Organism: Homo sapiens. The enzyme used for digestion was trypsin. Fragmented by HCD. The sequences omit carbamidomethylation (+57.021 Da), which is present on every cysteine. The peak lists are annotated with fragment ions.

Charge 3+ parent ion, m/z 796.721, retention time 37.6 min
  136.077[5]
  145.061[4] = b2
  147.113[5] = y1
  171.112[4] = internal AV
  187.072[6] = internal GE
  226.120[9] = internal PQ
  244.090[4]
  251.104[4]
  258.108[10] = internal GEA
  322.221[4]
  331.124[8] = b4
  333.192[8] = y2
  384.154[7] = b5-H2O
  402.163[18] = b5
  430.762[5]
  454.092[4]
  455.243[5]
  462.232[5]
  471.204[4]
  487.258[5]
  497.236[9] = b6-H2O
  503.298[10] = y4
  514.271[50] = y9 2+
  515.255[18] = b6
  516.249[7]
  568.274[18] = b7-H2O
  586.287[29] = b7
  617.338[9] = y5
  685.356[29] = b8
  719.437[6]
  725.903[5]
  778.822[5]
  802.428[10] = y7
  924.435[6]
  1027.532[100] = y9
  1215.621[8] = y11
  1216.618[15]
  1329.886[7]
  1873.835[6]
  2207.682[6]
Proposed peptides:
1. SGGEALAVANDSTSTPQNANGLWK | confident
PTMs: none
Formula: C100H158N30O38
Bonds covered: 13 of 23
From protein: Little elongation complex subunit 1 (ICE1, Q9Y2F5)
Location: 1027-1050
Taxon: Homo sapiens
Neutral mass: 2387.141 Da
Order not shown by the fragments: S1-G2, G3-E4, A9-T13, S14-T15, P16-Q17, N18-A19, G21-L22